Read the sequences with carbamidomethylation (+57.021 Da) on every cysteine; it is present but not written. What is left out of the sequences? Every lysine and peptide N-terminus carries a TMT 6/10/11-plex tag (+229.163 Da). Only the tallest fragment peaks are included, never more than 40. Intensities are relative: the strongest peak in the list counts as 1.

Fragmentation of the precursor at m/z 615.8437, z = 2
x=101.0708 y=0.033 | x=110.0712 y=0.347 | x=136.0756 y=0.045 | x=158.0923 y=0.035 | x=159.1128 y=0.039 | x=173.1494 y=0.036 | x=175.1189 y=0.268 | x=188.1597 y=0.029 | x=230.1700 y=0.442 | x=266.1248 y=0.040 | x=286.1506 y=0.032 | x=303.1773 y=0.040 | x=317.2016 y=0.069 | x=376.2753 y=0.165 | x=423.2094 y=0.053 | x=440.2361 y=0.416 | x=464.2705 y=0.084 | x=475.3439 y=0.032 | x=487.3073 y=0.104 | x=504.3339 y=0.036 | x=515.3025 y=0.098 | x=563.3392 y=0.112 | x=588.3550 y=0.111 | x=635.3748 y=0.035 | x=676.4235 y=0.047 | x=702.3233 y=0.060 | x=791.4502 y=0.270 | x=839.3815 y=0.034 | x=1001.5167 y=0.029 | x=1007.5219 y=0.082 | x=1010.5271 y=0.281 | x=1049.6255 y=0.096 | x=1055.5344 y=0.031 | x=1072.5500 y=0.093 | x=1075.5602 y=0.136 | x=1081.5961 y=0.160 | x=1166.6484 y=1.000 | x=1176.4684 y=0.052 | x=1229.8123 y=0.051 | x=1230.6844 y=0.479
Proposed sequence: SFVIDHQR
Confidence in the match: firm
Also possible: none close
Mods: only the fixed ones; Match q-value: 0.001; Taxon: Homo sapiens; Order not shown by the fragments: none
Interpreted peaks: precursor 1230.6844; whole tag 230.1700; y3 440.2361; imm. H 110.0712; b5 791.4502; y1 175.1189; b3 563.3392; b2 464.2705; b1 317.2016; y3-NH3 423.2094; b4 676.4235; y2 303.1773; y1-NH3 158.0923; imm. Q 101.0708; y2-NH3 286.1506

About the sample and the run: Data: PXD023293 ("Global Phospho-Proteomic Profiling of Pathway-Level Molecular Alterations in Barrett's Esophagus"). Organism(s): Homo sapiens. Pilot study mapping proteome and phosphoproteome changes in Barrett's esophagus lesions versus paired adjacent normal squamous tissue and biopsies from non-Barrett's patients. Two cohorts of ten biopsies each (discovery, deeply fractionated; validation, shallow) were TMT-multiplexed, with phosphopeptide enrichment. Experimental condition: material: esophageal biopsy; multiplexed: Barrett's esophagus, paired adjacent normal and non-Barrett's control biopsies. For digestion, trypsin was used. Spectrometer: Q Exactive HF-X. Multiply charged fragments may be listed at their singly charged m/z, since the data were charge-deconvoluted.